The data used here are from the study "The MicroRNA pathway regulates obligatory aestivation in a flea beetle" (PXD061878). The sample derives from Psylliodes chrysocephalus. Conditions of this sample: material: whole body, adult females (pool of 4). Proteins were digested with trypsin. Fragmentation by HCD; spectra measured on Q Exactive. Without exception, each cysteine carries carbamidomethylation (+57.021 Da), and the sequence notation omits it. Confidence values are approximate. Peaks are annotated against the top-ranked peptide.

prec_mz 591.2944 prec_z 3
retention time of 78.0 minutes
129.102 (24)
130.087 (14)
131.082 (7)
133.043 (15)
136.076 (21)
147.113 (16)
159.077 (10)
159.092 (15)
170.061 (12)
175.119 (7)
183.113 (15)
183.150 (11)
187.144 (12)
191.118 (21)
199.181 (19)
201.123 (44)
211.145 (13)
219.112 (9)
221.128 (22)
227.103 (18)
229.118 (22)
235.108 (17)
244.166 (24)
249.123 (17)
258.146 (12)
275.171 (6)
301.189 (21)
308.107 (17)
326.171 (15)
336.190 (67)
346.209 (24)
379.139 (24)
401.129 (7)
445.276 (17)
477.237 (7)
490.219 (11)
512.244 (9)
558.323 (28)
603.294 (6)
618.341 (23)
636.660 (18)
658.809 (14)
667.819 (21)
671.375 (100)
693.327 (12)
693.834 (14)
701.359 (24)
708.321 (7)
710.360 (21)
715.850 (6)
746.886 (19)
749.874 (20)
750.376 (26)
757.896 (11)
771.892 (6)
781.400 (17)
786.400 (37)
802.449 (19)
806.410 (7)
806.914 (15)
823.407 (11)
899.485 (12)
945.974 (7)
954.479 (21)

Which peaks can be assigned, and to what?
147.113  y1
275.171  y2
346.209  y3
445.276  y4
671.375  y6
336.190  y6++
786.400  y7
899.485  y8
219.112  b2
129.102  y1-H2O
130.087  y1-NH3
258.146  y2-NH3
708.321  b6-H2O
191.118  a2
326.171  int(LDP)
477.237  int(TFLD)
133.043  imm C(cam)

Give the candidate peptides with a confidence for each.
AFCFVTFLDPEVAQK
Est. probability: 0.99
Could also be: nothing close

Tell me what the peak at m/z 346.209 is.
m/z 346.209 = y3; the last 3 residues (AQK), charge 1+.

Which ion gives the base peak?
m/z 671.375 represents y6, namely the last 6 residues (PEVAQK), charge 1+.

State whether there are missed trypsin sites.
None present.